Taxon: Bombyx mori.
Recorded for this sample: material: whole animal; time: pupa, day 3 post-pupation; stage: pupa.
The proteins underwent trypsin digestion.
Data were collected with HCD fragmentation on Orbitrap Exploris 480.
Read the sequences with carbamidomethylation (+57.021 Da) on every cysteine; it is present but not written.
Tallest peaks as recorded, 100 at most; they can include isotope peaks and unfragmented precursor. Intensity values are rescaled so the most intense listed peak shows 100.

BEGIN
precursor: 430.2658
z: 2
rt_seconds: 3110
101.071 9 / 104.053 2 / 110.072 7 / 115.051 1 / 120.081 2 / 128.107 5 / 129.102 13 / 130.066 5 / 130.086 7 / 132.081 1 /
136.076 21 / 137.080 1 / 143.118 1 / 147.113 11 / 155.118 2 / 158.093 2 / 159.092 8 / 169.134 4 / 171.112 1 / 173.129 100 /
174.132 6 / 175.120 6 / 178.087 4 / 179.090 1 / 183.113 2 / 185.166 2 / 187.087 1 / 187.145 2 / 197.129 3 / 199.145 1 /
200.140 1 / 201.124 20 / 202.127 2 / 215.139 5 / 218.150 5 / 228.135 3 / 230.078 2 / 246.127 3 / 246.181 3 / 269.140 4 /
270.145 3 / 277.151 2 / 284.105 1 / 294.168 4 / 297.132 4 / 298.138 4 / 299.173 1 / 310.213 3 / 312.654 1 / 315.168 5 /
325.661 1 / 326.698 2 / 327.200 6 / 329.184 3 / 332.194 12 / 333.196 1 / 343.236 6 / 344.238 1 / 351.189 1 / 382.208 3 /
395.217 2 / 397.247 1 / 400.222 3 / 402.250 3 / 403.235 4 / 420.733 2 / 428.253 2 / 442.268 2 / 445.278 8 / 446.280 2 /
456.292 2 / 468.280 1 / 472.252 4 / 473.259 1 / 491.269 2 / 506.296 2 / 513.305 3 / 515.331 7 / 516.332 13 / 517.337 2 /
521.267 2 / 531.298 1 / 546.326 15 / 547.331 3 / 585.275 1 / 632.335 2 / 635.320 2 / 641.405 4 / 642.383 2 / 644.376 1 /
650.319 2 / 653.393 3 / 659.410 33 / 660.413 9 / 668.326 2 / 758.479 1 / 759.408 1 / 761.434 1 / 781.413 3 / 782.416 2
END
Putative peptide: TVLTLNAK
Confidence: 0.99
PTMs: none | Chemical formula: C38H70N10O12 | Calculated mass: 858.5175 Da | Precursor error: -0.5 ppm | Matched intensity: 57% | Bonds covered: 7 of 7 | From protein: Glutathione S-transferase omega 1 (692819, Q2F689) | Position in protein: 33-40 | Protein's organism: Bombyx mori
Peak identities: 147.113 y1 +K, 218.150 y2 +A, 332.194 y3 +N, 445.278 y4 +L, 546.326 y5 +T, 659.410 y6 +L, 758.479 y7 +V, 201.124 b2 +TV, 642.383 b6, 129.102 y1-18, 130.086 y1-17, 200.140 y2-18, 315.168 y3-17, 428.253 y4-17, 641.405 y6-18, 183.113 b2-18, 397.247 b4-18, 173.129 a2, 187.145 int(LT-28), 197.129 int(LT-18), 215.139 int(LT), 228.135 int(LN), 299.173 int(LNA), 329.184 int(TLN), 400.222 int(TLNA), 442.268 int(LTLN), 174.132 a2+i, 202.127 b2+i, 333.196 y3+i, 446.280 y4+i, 547.331 y5+i, 660.413 y6+i
Likely co-fragmented peptide: RHTWSLYPVK [z=3] - 246.181 y2, 294.168 b2, 343.236 y3, 395.217 b3, 506.296 y4, 668.326 b5, 781.413 b6